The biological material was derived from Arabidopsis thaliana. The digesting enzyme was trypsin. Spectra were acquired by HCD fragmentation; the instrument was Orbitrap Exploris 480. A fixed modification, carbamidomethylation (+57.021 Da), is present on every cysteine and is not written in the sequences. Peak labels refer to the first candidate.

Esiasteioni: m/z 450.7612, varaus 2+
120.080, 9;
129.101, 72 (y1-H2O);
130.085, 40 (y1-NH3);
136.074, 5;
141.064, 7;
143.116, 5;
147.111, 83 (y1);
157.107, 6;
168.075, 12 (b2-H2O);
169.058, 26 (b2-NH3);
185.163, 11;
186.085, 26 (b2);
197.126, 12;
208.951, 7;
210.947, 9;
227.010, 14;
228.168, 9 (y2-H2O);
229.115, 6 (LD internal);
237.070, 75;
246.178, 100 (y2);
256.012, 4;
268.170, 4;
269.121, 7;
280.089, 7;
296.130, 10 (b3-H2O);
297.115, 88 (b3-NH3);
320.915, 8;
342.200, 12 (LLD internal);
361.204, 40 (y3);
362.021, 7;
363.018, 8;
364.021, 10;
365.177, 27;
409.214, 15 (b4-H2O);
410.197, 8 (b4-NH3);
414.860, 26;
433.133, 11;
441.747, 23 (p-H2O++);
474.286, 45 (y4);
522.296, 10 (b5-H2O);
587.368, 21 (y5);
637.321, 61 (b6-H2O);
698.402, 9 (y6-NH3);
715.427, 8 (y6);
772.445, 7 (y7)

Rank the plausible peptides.
QGQLLDVK
How sure: secure
Alternative assignments: none found

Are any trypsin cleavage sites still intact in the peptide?
It has none.